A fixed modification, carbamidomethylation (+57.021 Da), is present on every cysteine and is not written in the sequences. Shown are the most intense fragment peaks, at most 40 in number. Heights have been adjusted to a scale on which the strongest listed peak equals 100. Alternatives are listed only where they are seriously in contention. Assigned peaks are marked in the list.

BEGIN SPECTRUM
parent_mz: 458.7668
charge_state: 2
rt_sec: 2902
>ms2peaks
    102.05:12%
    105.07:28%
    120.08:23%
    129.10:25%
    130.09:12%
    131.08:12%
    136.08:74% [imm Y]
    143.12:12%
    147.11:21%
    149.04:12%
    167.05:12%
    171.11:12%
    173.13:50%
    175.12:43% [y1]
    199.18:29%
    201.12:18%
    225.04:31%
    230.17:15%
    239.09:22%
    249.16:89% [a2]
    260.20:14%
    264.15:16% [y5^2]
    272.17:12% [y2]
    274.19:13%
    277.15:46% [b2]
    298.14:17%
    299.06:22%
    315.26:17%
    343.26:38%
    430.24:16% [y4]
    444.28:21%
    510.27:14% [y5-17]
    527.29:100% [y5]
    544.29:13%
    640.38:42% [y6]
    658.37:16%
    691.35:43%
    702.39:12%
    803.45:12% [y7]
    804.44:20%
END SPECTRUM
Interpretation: LYLPTGPR - high, 99%
Modified residues: none; Molecular formula: C43H69N11O11; Matched intensity: 44%; Bond coverage: 6 of 7; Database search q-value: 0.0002; From protein: Cyclin-dependent kinase inhibitor 1 (CDKN1A, P38936); Protein positions: 76-83; Neutral mass: 915.519 Da

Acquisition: The biological source of the sample is Homo sapiens. The peptides come from proteins digested with trypsin. MS2 spectra: HCD, acquired on Orbitrap Fusion Lumos.